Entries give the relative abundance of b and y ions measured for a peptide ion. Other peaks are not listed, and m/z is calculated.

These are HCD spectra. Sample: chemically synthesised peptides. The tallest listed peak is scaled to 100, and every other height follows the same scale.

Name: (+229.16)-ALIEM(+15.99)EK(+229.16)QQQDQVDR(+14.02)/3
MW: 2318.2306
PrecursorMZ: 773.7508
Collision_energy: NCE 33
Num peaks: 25
189.13 100 y1
301.21 24 b1
304.16 6 y2
403.23 6 y3
414.29 23 b2
527.38 24 b3
531.29 61 y4
645.38 15 b7²⁺
646.32 4 y5
656.42 20 b4
694.38 30 y9²⁺
709.41 14 b8²⁺
758.90 12 y10²⁺
832.42 7 y11²⁺
837.47 8 b10²⁺
894.98 33 b11²⁺
896.94 6 y12²⁺
902.43 10 y7
932.50 6 b6
953.48 4 y13²⁺
959.01 4 b12²⁺
1008.55 5 b13²⁺
1010.02 8 y14²⁺
1030.49 7 y8
1066.06 29 b14²⁺

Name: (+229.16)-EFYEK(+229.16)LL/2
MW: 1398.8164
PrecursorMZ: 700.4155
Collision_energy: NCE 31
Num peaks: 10
359.21 51 b1
506.28 29 b2
578.33 73 b5²⁺
602.44 32 y3
634.87 100 b6²⁺
669.34 21 b3
731.49 23 y4
798.39 42 b4
894.55 34 y5
1041.62 94 y6

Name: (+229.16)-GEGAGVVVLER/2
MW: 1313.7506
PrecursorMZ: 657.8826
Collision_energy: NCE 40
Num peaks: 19
175.12 100 y1
287.19 15 b1
304.16 11 y2
416.23 22 b2
417.25 22 y3
473.26 15 b3
516.31 15 y4
544.29 11 b4
601.31 44 b5
615.38 15 y5
700.38 81 b6
714.45 4 y6
771.47 19 y7
799.45 70 b7
842.51 4 y8
898.52 33 b8
899.53 44 y9
1011.60 7 b9
1028.57 4 y10

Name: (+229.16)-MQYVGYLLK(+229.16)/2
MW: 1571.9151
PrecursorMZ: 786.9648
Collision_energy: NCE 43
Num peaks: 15
361.21 69 b1
376.28 76 y1
489.27 100 b2
489.36 40 y2
602.44 21 y3
652.33 66 b3
751.40 29 b4
765.51 9 y4
808.42 39 b5
822.53 28 y5
921.60 11 y6
971.49 24 b6
1084.57 10 b7
1197.65 2 b8
1212.72 2 y8

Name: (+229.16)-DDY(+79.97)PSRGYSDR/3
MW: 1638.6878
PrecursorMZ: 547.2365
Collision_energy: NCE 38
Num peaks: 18
175.12 100 y1
290.15 5 y2
345.20 18 b1
377.18 24 y3
420.70 4 y7²⁺
460.22 94 b2
469.23 17 y8²⁺
522.22 14 b6²⁺
540.24 10 y4
590.74 55 y9²⁺
597.26 48 y5
632.27 7 b8²⁺
648.26 19 y10²⁺
675.78 6 b9²⁺
703.25 42 b3
733.30 47 b10²⁺
800.31 2 b4
887.34 2 b5

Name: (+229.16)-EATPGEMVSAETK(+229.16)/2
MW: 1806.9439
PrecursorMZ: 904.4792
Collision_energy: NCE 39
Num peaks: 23
359.21 79 b1
376.28 40 y1
430.25 98 b2
477.32 54 y2
531.30 100 b3
606.37 22 y3
639.33 2 y10²⁺
677.40 20 y4
685.37 8 b5
764.44 46 y5
814.41 30 b6
863.50 18 y6
945.45 22 b7
994.54 16 y7
1044.52 12 b8
1131.56 8 b9
1180.61 6 y9
1202.59 4 b10
1277.66 54 y10
1331.64 7 b11
1378.71 4 y11
1432.68 1 b12
1449.75 7 y12

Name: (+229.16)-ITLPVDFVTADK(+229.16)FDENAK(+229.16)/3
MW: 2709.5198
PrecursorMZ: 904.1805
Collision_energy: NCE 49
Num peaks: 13
343.25 97 b1
376.28 20 y1
444.30 100 b2
447.31 13 y2
557.39 37 b3
561.36 9 y3
654.44 2 b4
690.40 12 y4
753.51 2 b5
805.43 5 y5
868.53 14 b6
952.49 4 y6
1015.60 2 b7

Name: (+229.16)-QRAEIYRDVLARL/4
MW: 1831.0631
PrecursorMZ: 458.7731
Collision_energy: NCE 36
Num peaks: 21
132.10 22 y1
257.67 33 b2²⁺
343.71 22 y6²⁺
357.71 78 b4²⁺
358.23 44 b1
359.24 100 y3
382.89 33 b7³⁺
414.25 44 b5²⁺
421.23 100 b8³⁺
454.26 22 b9³⁺
472.32 100 y4
491.95 33 b10³⁺
492.29 33 y12³⁺
495.78 33 b6²⁺
503.30 67 y8²⁺
515.63 44 b11³⁺
559.84 56 y9²⁺
571.39 56 y5
624.36 44 y10²⁺
659.88 33 y11²⁺
686.42 33 y6

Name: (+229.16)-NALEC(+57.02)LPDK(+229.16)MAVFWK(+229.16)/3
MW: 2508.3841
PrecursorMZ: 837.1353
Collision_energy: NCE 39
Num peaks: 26
344.21 64 b1
376.28 72 y1
415.25 70 b2
528.33 53 b3
562.36 66 y2
657.38 60 b4
684.42 100 y7²⁺
709.42 66 y3
750.42 36 b9²⁺
790.46 49 y9²⁺
808.49 30 y4
815.94 32 b10²⁺
817.41 62 b5
847.00 13 y10²⁺
851.46 43 b11²⁺
879.53 34 y5
900.99 21 b12²⁺
927.01 11 y11²⁺
930.49 38 b6
974.53 13 b13²⁺
991.54 6 y12²⁺
1010.57 17 y6
1048.08 9 y13²⁺
1083.60 6 y14²⁺
1142.57 26 b8
1579.91 4 y9

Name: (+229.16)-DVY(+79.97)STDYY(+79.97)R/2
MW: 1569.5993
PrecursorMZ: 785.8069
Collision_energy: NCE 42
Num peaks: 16
175.12 75 y1
345.20 100 b1
418.15 16 y2
444.27 40 b2
564.18 17 y7²⁺
581.21 95 y3
687.30 21 b3
696.24 10 y4
774.33 7 b4
797.29 6 y5
875.37 4 b5
884.32 8 y6
990.40 39 b6
1127.35 2 y7
1153.47 2 b7
1226.42 6 y8

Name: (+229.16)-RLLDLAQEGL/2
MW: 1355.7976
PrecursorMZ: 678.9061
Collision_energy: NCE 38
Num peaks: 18
132.10 24 y1
189.12 27 y2
318.17 3 y3
386.27 9 b1
420.78 25 b5²⁺
446.22 4 y4
456.30 37 b6²⁺
499.36 2 b2
520.33 100 b7²⁺
584.85 65 b8²⁺
612.44 4 b3
613.36 38 b9²⁺
727.47 51 b4
840.55 18 b5
911.59 32 b6
1039.65 15 b7
1168.69 5 b8
1225.71 4 b9

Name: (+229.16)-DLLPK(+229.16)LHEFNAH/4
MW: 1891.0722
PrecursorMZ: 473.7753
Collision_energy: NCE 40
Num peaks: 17
156.08 64 y1
227.11 13 y2
341.16 4 y3
345.20 41 b1
377.67 6 y6²⁺
425.94 9 b7³⁺
458.28 51 b2
468.96 14 b8³⁺
488.23 7 y4
513.34 100 b5²⁺
556.00 4 b10³⁺
569.88 68 b6²⁺
571.37 39 b3
617.27 8 y5
638.41 9 b7²⁺
702.93 5 b8²⁺
754.33 3 y6